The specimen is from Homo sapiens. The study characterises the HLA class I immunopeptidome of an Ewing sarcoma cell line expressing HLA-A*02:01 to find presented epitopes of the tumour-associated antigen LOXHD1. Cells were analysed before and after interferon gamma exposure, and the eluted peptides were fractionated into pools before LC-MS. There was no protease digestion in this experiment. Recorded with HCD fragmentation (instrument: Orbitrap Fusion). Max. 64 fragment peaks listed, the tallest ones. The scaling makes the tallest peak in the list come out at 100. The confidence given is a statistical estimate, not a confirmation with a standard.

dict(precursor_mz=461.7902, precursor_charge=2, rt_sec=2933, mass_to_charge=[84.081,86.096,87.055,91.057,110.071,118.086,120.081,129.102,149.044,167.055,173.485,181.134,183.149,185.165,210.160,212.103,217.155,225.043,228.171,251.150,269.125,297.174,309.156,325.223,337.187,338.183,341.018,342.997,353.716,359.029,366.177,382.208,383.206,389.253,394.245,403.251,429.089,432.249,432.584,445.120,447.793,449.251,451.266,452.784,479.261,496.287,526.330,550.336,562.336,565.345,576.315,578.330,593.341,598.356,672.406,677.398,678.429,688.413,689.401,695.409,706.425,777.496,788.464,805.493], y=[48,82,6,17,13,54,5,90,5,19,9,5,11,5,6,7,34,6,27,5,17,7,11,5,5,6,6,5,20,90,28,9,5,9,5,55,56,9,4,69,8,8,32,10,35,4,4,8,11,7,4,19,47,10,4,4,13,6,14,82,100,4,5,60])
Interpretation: KVPPNGLVV
Assignment confidence: high
Alternative assignments: nothing close
Mods: none; Monoisotopic mass: 921.5648 Da; Bonds covered: 5 of 8; Protein match: Eukaryotic peptide chain release factor subunit 1 (ETF1, P62495); Neutral mass: 921.566 Da; Stretches of unproven order: K1-V2, P4-G6
Peak labels:
84.081: imm. K-NH3
86.096: imm. L/I
87.055: imm. N
118.086: y1+
210.160: b2-H2O+
212.103: internal PN
217.155: y2+
228.171: b2+
269.125: internal PNG
297.174: b6++
309.156: internal PPN
325.223: b3+
353.716: b7++
366.177: internal PPNG
382.208: internal PNGL
394.245: b8-H2O++
403.251: b8++
452.784: prec-H2O++
479.261: internal PPNGL
565.345: a6+
576.315: b6-NH3+
578.330: internal PPNGLV
593.341: b6+
598.356: y6+
678.429: a7+
688.413: b7-H2O+
689.401: b7-NH3+
695.409: y7+
706.425: b7+
777.496: a8+
788.464: b8-NH3+
805.493: b8+